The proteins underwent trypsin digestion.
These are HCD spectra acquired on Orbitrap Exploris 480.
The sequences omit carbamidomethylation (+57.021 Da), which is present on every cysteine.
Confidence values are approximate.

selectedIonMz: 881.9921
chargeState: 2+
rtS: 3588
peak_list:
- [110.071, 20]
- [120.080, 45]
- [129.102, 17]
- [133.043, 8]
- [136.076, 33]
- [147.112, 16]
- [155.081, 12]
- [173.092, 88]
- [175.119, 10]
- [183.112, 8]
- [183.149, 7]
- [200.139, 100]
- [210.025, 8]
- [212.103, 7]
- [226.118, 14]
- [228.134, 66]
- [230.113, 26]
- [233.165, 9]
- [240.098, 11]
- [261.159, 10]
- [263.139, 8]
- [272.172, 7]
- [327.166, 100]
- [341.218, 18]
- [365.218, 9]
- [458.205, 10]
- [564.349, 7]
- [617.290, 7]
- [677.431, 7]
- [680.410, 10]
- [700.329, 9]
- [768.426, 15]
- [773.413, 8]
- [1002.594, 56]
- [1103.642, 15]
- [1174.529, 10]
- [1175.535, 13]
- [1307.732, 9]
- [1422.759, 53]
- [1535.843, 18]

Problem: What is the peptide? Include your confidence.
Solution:
1) NILN[Deamidated]GFTPEVLAKAFK (confidence 0.99)

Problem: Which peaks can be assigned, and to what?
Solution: 200.139 a2, 228.134 b2, 1002.594 y9, 1422.759 y13, 120.080 immonium F, 1535.843 y14, 341.218 b3, 129.102 y1-18, 147.112 y1, 768.426 y14^2, 1103.642 y10, 1307.732 y12, 365.218 y3, 564.349 y5, 677.431 y6

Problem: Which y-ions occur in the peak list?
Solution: y1, y3, y5, y6, y9, y10, y12, y13 and y14.

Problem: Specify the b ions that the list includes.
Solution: b2 and b3.